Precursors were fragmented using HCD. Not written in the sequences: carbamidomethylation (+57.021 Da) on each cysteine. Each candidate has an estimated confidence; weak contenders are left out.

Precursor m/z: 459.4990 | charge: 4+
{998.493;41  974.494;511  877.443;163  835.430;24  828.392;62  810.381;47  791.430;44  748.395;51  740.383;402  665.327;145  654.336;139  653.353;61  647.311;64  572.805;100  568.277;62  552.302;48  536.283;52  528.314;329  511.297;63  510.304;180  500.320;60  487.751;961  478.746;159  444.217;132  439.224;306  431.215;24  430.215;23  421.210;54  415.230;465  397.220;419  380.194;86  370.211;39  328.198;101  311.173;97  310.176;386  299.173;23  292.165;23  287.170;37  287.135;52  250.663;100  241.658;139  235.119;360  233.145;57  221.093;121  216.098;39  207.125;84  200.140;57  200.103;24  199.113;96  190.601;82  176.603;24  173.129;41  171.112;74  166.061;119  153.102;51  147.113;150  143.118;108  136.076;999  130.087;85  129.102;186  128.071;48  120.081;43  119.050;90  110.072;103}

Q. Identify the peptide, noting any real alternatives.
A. KAQSIYGIPHSTLEYK (confidence 0.99)

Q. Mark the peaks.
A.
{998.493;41 [?]  974.494;511 [y8]  877.443;163 [y7]  835.430;24 [?]  828.392;62 [?]  810.381;47 [?]  791.430;44 [?]  748.395;51 [b7]  740.383;402 [y6]  665.327;145 [int PHSTLE]  654.336;139 [y11++]  653.353;61 [y5]  647.311;64 [?]  572.805;100 [y10++]  568.277;62 [?]  552.302;48 [y4]  536.283;52 [int PHSTL]  528.314;329 [b5]  511.297;63 [?]  510.304;180 [b5-H2O]  500.320;60 [a5]  487.751;961 [y8++]  478.746;159 [y8-H2O++]  444.217;132 [?]  439.224;306 [y3]  431.215;24 [int STLE]  430.215;23 [y7-H2O++]  421.210;54 [y3-H2O]  415.230;465 [b4]  397.220;419 [b4-H2O]  380.194;86 [?]  370.211;39 [?]  328.198;101 [b3]  311.173;97 [b3-NH3]  310.176;386 [y2]  299.173;23 [?]  292.165;23 [y2-H2O]  287.170;37 [?]  287.135;52 [int AQS]  250.663;100 [?]  241.658;139 [?]  235.119;360 [int PH]  233.145;57 [?]  221.093;121 [int YG]  216.098;39 [int QS]  207.125;84 [int PH-CO]  200.140;57 [b2]  200.103;24 [int AQ]  199.113;96 [b4-H2O++]  190.601;82 [?]  176.603;24 [?]  173.129;41 [?]  171.112;74 [int GI]  166.061;119 [?]  153.102;51 [?]  147.113;150 [y1]  143.118;108 [int GI-CO]  136.076;999 [Y immonium]  130.087;85 [y1-NH3]  129.102;186 [y1-H2O]  128.071;48 [?]  120.081;43 [?]  119.050;90 [?]  110.072;103 [H immonium]}

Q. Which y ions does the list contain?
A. y1, y2, y3, y4, y5, y6, y7, y8, y10 and y11.

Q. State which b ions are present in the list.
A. b2, b3, b4, b5 and b7.